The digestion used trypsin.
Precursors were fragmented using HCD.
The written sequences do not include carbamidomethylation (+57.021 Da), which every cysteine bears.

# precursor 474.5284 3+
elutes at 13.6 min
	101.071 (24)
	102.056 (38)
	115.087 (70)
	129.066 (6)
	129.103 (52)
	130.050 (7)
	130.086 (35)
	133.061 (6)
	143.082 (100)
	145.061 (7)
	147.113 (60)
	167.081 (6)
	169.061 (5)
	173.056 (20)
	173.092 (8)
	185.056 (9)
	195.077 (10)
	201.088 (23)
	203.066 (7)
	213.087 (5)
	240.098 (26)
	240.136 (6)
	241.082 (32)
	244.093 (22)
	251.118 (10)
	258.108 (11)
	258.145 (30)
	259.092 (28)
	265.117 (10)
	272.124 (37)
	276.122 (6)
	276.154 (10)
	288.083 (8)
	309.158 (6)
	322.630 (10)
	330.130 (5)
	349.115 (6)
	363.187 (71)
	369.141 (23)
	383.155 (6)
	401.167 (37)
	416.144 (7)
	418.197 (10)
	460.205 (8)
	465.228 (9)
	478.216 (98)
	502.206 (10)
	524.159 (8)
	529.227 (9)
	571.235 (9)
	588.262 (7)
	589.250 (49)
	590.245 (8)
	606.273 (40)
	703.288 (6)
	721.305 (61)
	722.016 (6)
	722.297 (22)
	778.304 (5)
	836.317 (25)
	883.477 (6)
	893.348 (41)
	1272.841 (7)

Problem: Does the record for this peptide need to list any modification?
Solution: No, nothing to report.

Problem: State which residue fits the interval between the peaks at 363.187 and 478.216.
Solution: The gap is 115.029, which matches aspartate (D), residue mass 115.027.

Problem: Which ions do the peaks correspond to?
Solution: y1+ 147.113 | y2+ 276.154 | y3+ 363.187 | y4+ 478.216 | y5+ 606.273 | y6+ 721.305 | y7+ 836.317 | y8+ 893.348 | b2+ 143.082 | b3+ 272.124 | b4+ 401.167 | b5+ 529.227 | y1-H2O+ 129.103 | y1-NH3+ 130.086 | y2-H2O+ 258.145 | y3-H2O++ 173.092 | y4-H2O+ 460.205 | y5-H2O+ 588.262 | y5-NH3+ 589.250 | y6-H2O+ 703.288 | y9-H2O++ 502.206 | b4-H2O+ 383.155 | a2+ 115.087 | internal GD-CO 145.061 | internal GD 173.056 | internal DS-H2O 185.056 | internal AE 201.088 | internal DS 203.066 | internal EQ-H2O 240.098 | internal EE-H2O 241.082 | internal DQ 244.093 | internal EQ 258.108 | internal EE 259.092 | internal GDD 288.083 | internal AEE 330.130 | internal QGDD 416.144 | imm(Q) 101.071 | imm(E) 102.056

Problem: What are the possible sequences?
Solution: AAEEQGDDQDSEK - 0.99

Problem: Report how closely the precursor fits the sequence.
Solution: Calculated m/z 474.5269 implies an error of +3.1 ppm.

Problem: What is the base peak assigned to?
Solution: The peak at m/z 143.082 belongs to b2+, i.e. the first 2 residues (AA), charge 1+.

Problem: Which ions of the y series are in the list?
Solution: y1, y2, y3, y4, y5, y6, y7 and y8.